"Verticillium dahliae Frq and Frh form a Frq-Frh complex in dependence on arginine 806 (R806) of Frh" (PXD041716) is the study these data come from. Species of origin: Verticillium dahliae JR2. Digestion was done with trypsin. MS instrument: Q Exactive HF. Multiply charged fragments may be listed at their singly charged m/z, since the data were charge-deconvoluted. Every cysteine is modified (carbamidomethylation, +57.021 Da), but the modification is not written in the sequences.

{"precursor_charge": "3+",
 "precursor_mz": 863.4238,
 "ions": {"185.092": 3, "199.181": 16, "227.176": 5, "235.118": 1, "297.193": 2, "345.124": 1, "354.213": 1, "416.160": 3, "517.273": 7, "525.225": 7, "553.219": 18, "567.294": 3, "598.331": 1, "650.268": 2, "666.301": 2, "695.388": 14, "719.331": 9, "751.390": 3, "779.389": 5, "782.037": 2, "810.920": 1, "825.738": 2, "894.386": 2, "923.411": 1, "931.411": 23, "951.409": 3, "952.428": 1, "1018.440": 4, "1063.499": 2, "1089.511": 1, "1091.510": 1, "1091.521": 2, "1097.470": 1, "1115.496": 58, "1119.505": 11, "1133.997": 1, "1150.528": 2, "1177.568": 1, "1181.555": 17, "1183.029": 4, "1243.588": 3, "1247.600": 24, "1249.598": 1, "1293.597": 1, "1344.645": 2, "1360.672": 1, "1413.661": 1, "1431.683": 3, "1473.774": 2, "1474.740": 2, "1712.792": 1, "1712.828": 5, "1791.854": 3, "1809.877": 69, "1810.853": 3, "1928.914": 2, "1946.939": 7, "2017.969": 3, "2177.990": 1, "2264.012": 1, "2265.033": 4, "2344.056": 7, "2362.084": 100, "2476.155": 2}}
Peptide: ILPSCAHPPFGPAKPSPDSDVNER (confidence 0.99)
PTMs: only the fixed ones
Theoretical neutral mass: 2587.2489 Da
Precursor mass error: +0.3 ppm
Explained intensity: 80%
Cleavages seen: 14 of 23
Neutral mass: 2587.250 Da
Interpreted peaks:
m/z 185.092: internal PS
m/z 199.181: a2
m/z 227.176: b2
m/z 235.118: internal HP
m/z 297.193: internal PAK
m/z 345.124: internal PSC
m/z 354.213: internal GPAK
m/z 416.160: internal PSCA
m/z 517.273: y4
m/z 553.219: internal PSCAH
m/z 567.294: internal PPFGPA
m/z 598.331: internal PFGPAK
m/z 650.268: internal PSCAHP
m/z 719.331: y6
m/z 751.390: a7
m/z 779.389: b7
m/z 931.411: y8
m/z 1018.440: y9
m/z 1089.511: y20^2
m/z 1097.470: y10-H2O
m/z 1115.496: y10
m/z 1177.568: b11
m/z 1181.555: y22^2
m/z 1243.588: y11
m/z 1473.774: b14
m/z 1712.828: y16
m/z 1791.854: y17-H2O
m/z 1809.877: y17
m/z 1928.914: y18-H2O
m/z 1946.939: y18
m/z 2017.969: y19
m/z 2177.990: y20
m/z 2265.033: y21
m/z 2344.056: y22-H2O
m/z 2362.084: y22